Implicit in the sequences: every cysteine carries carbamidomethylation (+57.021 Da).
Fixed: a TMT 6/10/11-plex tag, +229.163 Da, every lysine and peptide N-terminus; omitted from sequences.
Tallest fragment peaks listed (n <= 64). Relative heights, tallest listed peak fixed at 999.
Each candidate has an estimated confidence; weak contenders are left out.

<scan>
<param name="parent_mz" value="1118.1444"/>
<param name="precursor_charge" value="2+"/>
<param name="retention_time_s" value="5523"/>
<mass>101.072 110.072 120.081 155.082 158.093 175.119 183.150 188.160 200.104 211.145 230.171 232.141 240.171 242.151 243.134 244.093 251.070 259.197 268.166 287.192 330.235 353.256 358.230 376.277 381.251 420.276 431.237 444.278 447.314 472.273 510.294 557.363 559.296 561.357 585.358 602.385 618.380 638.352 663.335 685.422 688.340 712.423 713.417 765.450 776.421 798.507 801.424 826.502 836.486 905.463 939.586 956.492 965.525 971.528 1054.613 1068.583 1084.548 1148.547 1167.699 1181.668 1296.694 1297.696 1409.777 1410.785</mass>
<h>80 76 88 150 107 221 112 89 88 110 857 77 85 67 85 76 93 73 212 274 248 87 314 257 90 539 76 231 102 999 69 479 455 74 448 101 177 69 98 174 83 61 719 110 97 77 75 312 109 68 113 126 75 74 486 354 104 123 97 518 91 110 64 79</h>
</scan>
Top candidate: GANIQLLDLPGIIEGAAQGR (firm, 99%)
Modifications: only the fixed ones | Calculated monoisotopic mass: 2234.2586 Da | Cleavages seen: 16 of 19 | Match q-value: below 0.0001 | Protein match: Developmentally-regulated GTP-binding protein 2 (Drg2, Q9QXB9) | Protein positions: 108-127 | Protein's organism: Mus musculus | Neutral mass: 2234.274 Da | Order taken from the database: G11-I12, G15-A16, A17-Q18
Assignments: 101.07 immonium Q | 155.08 internal PG | 158.09 y1-17 | 175.12 y1 | 183.15 internal LP-28 | 200.10 internal AQ | 211.15 internal LP | 230.17 whole tag | 232.14 y2 | 242.15 internal IQ | 243.13 internal IE | 259.20 a1 | 268.17 internal LPG | 287.19 b1 | 330.24 a2 | 358.23 b2 | 381.25 internal LPGI | 431.24 y4 | 444.28 a3 | 472.27 b3 | 510.29 internal PGIIE | 557.36 a4 | 559.30 y6 | 585.36 b4 | 685.42 a5 | 688.34 y7 | 713.42 b5 | 798.51 a6 | 801.42 y8 | 826.50 b6 | 939.59 b7 | 971.53 y10 | 1054.61 b8 | 1068.58 y11 | 1167.70 b9 | 1181.67 y12 | 1296.69 y13 | 1297.70 y13 isotope | 1409.78 y14 | 1410.79 y14 isotope

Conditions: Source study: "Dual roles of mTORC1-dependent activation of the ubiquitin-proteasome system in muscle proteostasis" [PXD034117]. The sample was sourced from Mus musculus. Recorded for this sample: material: skeletal muscle. The protease used was trypsin. These spectra were measured on Q Exactive HF.